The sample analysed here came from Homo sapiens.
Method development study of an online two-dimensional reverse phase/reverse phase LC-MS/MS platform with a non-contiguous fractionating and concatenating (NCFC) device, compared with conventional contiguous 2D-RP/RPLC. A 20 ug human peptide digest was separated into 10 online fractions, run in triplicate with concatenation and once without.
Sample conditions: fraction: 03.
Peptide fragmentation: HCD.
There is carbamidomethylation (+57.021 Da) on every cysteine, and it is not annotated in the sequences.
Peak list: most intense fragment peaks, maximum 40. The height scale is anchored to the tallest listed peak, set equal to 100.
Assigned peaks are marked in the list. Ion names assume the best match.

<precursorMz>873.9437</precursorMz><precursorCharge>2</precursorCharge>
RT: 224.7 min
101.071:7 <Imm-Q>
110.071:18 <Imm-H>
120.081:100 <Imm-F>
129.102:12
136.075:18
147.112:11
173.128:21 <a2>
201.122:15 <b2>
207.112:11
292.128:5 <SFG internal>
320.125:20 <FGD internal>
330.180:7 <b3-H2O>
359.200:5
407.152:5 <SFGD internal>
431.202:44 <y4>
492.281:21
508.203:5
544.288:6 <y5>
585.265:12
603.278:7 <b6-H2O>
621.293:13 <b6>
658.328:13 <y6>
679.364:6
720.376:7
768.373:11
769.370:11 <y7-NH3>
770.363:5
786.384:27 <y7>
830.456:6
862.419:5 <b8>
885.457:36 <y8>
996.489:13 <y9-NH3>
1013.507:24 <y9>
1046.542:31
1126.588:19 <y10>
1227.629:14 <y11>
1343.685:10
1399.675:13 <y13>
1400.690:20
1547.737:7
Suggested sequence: LSFGDTLQVQNIHGAF
Est. probability: 99%
Also possible: none
Mods: none; Monoisotopic mass: 1745.8737 Da; Intensity explained: 69%; Cleavages seen: 10 of 15; Protein: Endoplasmic reticulum-Golgi intermediate compartment protein 1 (ERGIC1, Q969X5); Protein positions: 153-168; Species: Homo sapiens; Residues whose order the peaks leave open: L1-S2, G4-D5, H13-F16